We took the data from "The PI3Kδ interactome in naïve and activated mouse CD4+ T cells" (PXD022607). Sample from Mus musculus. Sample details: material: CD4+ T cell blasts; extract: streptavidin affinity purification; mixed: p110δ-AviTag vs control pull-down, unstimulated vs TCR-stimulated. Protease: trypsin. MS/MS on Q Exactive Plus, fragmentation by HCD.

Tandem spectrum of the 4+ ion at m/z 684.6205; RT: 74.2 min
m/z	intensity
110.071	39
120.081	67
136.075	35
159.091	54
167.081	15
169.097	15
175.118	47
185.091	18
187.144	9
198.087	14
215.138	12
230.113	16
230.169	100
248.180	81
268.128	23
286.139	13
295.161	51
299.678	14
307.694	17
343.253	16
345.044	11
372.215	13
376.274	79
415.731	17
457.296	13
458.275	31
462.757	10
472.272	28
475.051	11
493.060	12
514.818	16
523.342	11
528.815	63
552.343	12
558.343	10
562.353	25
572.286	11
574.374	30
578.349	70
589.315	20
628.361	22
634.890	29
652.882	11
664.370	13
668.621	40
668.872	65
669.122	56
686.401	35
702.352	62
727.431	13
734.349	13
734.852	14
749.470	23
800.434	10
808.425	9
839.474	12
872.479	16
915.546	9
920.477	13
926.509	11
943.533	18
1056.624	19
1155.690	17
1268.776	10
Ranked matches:
* [TMT6plex]-IRDESIIVIPSTLAFM[Oxidation]DSGNRR - probable
PTMs: a TMT 6/10/11-plex tag on the N-terminus and oxidation on M16
Formula: C115[13C]4H200N33[15N]O37S
Explained intensity: 54%
Cleavages seen: 10 of 21
Organism: Mus musculus
Fragment matches: 120.081 -> immonium F, 175.118 -> y1, 230.169 -> tag ion, 268.128 -> int. PST-H2O, 286.139 -> int. PST, 295.161 -> y5²⁺, 307.694 -> b3²⁺, 343.253 -> b1, 372.215 -> b4²⁺, 415.731 -> b5²⁺, 472.272 -> b6²⁺, 528.815 -> b7²⁺, 572.286 -> y5-NH3, 578.349 -> b8²⁺, 589.315 -> y5, 634.890 -> b9²⁺, 668.621 -> parent-CH4SO⁴⁺, 668.872 -> parent-CH4SO⁴⁺ isotope, 669.122 -> parent-CH4SO⁴⁺ 2nd isotope, 702.352 -> y13-CH4SO²⁺, 734.349 -> y13²⁺, 734.852 -> y13²⁺ isotope, 915.546 -> a6, 926.509 -> b6-NH3, 943.533 -> b6, 1056.624 -> b7, 1155.690 -> b8, 1268.776 -> b9